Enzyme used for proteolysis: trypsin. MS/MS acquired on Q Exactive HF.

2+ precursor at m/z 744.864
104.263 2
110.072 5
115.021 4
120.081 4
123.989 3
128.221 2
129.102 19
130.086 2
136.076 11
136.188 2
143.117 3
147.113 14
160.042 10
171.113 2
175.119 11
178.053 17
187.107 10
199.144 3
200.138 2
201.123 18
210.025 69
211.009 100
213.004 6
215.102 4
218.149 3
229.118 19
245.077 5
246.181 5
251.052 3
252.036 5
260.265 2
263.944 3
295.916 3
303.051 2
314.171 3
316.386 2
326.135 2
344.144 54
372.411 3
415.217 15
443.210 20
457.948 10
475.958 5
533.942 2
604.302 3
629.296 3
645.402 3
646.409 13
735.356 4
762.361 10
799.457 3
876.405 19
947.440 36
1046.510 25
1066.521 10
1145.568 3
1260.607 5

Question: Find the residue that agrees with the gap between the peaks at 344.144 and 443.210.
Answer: The gap amounts to 99.066; the matching residue is valine (V) at residue mass 99.068.

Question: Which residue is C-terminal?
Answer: Lysine (K).

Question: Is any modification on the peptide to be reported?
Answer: No modification to report.

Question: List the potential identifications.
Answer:
* VEDVVANGTNEDVK (firm)

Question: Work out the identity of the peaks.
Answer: 147.113 y1, 246.181 y2, 762.361 y7, 876.405 y8, 947.440 y9, 1046.510 y10, 1145.568 y11, 1260.607 y12, 229.118 b2, 344.144 b3, 443.210 b4, 129.102 y1-H2O, 130.086 y1-NH3, 326.135 b3-H2O, 201.123 a2, 415.217 a4, 314.171 int(DVV)

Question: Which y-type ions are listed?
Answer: y1, y2, y7, y8, y9, y10, y11 and y12.

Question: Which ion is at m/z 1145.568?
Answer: The peak at m/z 1145.568 is y11: the last 11 residues (VVANGTNEDVK), charge 1+.

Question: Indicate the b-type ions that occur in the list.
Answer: b2, b3 and b4.